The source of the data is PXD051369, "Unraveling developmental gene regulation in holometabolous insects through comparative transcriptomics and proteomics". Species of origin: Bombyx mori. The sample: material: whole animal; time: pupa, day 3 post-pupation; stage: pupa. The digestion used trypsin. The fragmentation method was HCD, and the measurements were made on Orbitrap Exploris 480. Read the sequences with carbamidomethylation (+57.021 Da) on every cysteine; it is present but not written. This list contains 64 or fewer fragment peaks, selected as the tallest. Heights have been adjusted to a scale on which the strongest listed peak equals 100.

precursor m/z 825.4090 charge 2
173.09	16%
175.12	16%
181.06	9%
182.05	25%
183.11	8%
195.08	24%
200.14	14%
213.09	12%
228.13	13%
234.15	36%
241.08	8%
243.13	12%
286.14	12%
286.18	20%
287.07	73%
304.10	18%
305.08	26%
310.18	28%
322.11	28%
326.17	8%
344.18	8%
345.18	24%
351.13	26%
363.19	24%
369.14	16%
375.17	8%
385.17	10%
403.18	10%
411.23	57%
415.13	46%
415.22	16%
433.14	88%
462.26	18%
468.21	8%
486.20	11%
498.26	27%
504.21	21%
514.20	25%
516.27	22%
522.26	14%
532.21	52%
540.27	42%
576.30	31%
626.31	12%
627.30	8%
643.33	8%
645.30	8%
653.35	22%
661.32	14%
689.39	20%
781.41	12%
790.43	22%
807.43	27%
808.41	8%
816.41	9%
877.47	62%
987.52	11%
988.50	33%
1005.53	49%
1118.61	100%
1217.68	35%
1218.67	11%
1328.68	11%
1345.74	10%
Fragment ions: 234.15 y2 | 363.19 y3 | 462.26 y4 | 576.30 y5 | 689.39 y6 | 790.43 y7 | 877.47 y8 | 1005.53 y9 | 1118.61 y10 | 1217.68 y11 | 1345.74 y12 | 305.08 b2 | 433.14 b3 | 532.21 b4 | 645.30 b5 | 345.18 y3-H2O | 987.52 y9-H2O | 988.50 y9-NH3 | 241.08 b2-CH4SO | 287.07 b2-H2O | 369.14 b3-CH4SO | 415.13 b3-H2O | 468.21 b4-CH4SO | 514.20 b4-H2O | 816.41 parent-H2O^2 | 200.14 QV-CO internal | 228.13 QV internal | 375.17 M[+15.9949]QV internal
Interpretation: [+42.0106]-DM[+15.9949]QVLQSTLNVESK (confidence 80%)
Measured neutral mass: 1648.803 Da